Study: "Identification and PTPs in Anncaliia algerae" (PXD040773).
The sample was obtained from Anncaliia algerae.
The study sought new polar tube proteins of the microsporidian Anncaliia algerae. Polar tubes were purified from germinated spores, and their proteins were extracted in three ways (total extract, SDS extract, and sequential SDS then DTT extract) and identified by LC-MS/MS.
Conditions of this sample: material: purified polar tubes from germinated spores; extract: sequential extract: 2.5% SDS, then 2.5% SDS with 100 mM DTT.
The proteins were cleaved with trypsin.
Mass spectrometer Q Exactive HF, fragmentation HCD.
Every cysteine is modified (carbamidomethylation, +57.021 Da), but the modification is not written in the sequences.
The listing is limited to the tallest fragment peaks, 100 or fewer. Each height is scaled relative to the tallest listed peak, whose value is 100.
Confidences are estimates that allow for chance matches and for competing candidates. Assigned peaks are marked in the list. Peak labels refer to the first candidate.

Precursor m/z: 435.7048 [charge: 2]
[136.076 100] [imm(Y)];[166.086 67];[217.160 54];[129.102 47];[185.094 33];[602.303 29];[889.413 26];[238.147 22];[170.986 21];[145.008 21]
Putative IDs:
1. KLYTGCE | 0.60
2. none of these | 0.40
Measured neutral mass: 869.395 Da